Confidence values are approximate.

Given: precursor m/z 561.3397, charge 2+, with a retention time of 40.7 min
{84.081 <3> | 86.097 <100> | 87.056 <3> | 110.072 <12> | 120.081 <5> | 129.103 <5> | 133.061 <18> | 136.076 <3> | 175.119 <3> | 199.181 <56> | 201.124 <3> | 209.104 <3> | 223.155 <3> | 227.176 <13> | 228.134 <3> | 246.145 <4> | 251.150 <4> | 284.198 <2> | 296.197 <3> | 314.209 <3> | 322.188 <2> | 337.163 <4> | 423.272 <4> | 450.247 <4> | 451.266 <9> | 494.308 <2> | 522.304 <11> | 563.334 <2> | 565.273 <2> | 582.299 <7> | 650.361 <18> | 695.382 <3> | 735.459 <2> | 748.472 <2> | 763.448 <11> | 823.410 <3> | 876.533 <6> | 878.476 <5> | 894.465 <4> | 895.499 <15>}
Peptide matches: {"IISLLHAQLN": "65%", "LISLLHAQLN": "30%"}
Mass alone cannot separate the I and L versions.
Measured neutral mass: 1120.665 Da
Explained peaks for the leading candidate:
mz,ion
86.097,imm(L/I)
199.181,a2
133.061,y1
895.499,y8
227.176,b2
110.072,imm(H)
451.266,internal SLLH
582.299,y5
876.533,b8
878.476,y8-NH3
246.145,y2
450.247,internal LHAQ
251.150,internal LH
337.163,internal HAQ
314.209,b3
209.104,internal HA
87.056,imm(N)
296.197,b3-H2O
223.155,internal LH-CO
228.134,y2-H2O
695.382,y6
201.124,internal IS
565.273,y5-NH3
322.188,internal LHA
748.472,b7

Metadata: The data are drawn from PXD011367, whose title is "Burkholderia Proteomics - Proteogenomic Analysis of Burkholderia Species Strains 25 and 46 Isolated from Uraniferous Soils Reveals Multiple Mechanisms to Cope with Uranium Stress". Species sampled: Burkholderia sp. H5.7(2011). Recorded for this sample: strain: SRS-46; genome: SAMN08567954; material: cells; treatment: untreated (no uranium); dose: 0 µM uranium; time: 1 day; medium: 4 M medium with 0.04% yeast extract. The proteins were cleaved with trypsin. Instrument for these spectra: Q Exactive.